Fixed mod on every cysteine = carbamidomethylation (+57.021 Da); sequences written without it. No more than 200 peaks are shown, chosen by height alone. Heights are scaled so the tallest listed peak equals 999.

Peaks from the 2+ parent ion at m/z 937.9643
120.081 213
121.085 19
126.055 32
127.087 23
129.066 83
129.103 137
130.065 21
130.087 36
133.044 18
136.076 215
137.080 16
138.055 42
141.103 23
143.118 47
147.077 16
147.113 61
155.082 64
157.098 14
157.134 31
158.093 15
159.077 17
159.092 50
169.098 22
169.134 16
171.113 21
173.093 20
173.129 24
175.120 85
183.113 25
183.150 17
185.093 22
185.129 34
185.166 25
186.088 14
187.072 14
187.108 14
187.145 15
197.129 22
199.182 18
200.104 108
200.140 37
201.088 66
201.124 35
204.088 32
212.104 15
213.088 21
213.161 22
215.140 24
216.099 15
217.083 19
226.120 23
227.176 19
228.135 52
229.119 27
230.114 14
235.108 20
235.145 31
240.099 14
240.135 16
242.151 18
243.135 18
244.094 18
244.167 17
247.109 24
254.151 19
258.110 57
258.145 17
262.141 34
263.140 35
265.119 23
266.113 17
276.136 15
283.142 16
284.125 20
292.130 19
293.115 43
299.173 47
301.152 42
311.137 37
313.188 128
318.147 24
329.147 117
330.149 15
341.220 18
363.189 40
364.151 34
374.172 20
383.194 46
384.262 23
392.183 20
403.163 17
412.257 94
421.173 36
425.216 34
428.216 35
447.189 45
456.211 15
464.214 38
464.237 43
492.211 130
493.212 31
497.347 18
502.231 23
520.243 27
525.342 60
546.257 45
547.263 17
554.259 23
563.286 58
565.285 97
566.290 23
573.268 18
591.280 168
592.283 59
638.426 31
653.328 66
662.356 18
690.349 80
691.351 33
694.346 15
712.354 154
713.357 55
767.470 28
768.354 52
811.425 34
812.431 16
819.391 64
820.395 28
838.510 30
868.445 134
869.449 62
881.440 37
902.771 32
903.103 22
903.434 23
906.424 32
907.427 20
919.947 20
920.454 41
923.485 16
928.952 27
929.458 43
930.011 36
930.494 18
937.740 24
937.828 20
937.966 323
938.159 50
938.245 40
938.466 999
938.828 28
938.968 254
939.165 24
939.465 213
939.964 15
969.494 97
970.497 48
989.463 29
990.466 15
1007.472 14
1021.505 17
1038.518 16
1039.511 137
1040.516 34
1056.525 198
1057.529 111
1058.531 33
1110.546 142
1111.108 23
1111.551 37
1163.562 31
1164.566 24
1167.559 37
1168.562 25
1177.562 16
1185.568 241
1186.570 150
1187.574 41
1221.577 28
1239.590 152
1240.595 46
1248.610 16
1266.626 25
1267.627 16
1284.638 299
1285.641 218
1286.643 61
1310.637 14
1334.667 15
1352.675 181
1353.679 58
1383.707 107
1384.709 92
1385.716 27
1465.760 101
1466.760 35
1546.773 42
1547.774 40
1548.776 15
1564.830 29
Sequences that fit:
#1 AGAEYVVESTGVFTTTDK (99%)
Mods: none; Share of listed intensity explained: 49%; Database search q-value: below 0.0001; Precursor neutral mass: 1873.914 Da
Matched peaks:
ion	m/z
y1	147.113
y2	262.141
y3	363.189
y4	464.237
y5	565.285
y6	712.354
y7	811.425
y8	868.445
y9	969.494
y10	1056.525
y11	1185.568
y12	1284.638
y13	1383.707
y14	1546.773
b2	129.066
b3	200.104
b4	329.147
b5	492.211
b6	591.280
b7	690.349
b8	819.391
b9	906.424
b10	1007.472
b12	1163.562
b13	1310.637
y1-H2O	129.103
y1-NH3	130.087
y6-H2O	694.346
y10-H2O	1038.518
y11-H2O	1167.559
y12-H2O	1266.626
b4-H2O	311.137
b6-H2O	573.268
b10-H2O	989.463
a4	301.152
a5	464.214
a6	563.286
a7	662.356
precursor-H2O++	928.952
GV internal	157.098
TG internal	159.077
AE-CO internal	173.093
AE internal	201.088
VE-CO internal	201.124
ES internal	217.083
VE internal	229.119
YV-CO internal	235.145
GAE-H2O internal	240.099
TGV-H2O internal	240.135
GAE internal	258.110
TGV internal	258.145
YV internal	263.140
EY-CO internal	265.119
EY internal	293.115
AEY internal	364.151
EYV-H2O internal	374.172
EYV internal	392.183
GAEY internal	421.173
imm F	120.081
imm Y	136.076
imm F 13C	121.085
imm Y 13C	137.080
b4 13C	330.149
b5 13C	493.212
y5 13C	566.290
b6 13C	592.283
b7 13C	691.351
y6 13C	713.357
y7 13C	812.431
b8 13C	820.395
y8 13C	869.449
b9 13C	907.427
precursor-H2O++ 13C	929.458
y9 13C	970.497
b10-H2O 13C	990.466
y10 13C	1057.529
y10 13C2	1058.531
b12 13C	1164.566
y11-H2O 13C	1168.562
y11 13C	1186.570
y11 13C2	1187.574
y12-H2O 13C	1267.627
y12 13C	1285.641
y12 13C2	1286.643
y13 13C	1384.709
y13 13C2	1385.716
y14 13C	1547.774
y14 13C2	1548.776

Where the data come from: The biological source of the sample is Bombyx mori. Sample details: extract: HILIC glycopeptide enrichment, trypsin in-solution digest. Enzyme used for proteolysis: trypsin. Spectra from Q Exactive HF, fragmentation method HCD.